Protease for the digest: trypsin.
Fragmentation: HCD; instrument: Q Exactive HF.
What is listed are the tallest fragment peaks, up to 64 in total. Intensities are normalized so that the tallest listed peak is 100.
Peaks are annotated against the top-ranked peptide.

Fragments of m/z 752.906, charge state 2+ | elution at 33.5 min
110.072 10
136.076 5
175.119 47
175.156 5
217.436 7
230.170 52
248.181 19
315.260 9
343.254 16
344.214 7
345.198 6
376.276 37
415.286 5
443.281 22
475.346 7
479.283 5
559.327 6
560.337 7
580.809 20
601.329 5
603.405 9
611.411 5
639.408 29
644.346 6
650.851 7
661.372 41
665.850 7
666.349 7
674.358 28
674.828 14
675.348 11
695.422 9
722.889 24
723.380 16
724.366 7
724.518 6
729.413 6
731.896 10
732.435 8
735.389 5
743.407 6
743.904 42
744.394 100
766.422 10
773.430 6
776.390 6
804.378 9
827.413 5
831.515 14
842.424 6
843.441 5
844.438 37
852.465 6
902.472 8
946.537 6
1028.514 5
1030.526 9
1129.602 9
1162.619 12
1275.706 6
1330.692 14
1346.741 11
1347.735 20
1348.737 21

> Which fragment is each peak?
y1 175.119
tag ion 230.170
b1 345.198
y9^2 580.809
b8^2 601.329
y5-NH3 644.346
y5 661.372
b9^2 665.850
b9^2 13C 666.349
b4 729.413
p-H2O^2 743.904
p-NH3^2 744.394
b5-NH3 827.413
b5 844.438
b9 1330.692

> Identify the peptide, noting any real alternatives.
(tmt)-DRVEDLMLER
Probability correct: 0.98
Probable second peptide in the scan: (tmt)-LSEDVEQVK(tmt), charge 2, m/z 752.94; its peaks: y1 376.276, y2 475.346, b3 559.327, y3 603.405, b4 674.358, b5 773.430, y5 831.515, b6 902.472, y6 946.537, b7 1030.526, b8 1129.602, y8 1162.619